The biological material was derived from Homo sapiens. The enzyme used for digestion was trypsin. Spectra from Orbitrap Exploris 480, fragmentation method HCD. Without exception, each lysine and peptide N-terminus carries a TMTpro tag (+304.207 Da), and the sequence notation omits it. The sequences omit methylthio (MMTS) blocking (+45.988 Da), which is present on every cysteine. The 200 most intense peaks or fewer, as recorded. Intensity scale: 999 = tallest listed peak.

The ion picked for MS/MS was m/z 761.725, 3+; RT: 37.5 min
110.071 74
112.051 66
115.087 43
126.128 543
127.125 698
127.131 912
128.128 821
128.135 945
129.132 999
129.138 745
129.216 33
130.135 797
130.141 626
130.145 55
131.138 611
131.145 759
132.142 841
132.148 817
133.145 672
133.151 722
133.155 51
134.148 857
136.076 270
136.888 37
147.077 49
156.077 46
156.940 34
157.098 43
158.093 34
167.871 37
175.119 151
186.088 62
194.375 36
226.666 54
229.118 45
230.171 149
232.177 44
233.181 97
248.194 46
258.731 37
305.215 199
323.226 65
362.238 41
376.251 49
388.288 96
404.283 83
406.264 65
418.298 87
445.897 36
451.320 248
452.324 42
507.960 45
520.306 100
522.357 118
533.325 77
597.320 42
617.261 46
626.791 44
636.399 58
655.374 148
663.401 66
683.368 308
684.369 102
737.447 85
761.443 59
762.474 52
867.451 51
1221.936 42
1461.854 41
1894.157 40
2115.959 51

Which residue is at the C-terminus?
K = lysine.

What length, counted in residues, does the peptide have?
Residue count: 15.

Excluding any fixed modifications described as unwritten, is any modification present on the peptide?
No modification to report.

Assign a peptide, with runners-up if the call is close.
TNYPSSDNSLYTNAK (99%)

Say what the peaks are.
129.13 reporter ion | 128.14 reporter ion | 127.13 reporter ion | 134.15 reporter ion | 132.14 reporter ion | 128.13 reporter ion | 132.15 reporter ion | 130.14 reporter ion | 131.15 reporter ion | 129.14 reporter ion | 133.15 reporter ion | 127.13 reporter ion | 133.15 reporter ion | 130.14 reporter ion | 131.14 reporter ion | 126.13 reporter ion | 683.37 b3 | 136.08 imm(Y) | 451.32 y1 | 305.22 intact tag | 655.37 a3 | 522.36 y2 | 684.37 b3 M+1 | 520.31 b2 | 737.45 y4 | 406.26 b1 | 636.40 y3 | 130.15 reporter ion | 133.16 reporter ion | 867.45 b5 | 452.32 y1 M+1

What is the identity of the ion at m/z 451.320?
At m/z 451.320: y1, corresponding to the last residue (K), charge 1+.

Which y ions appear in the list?
y1, y2, y3 and y4.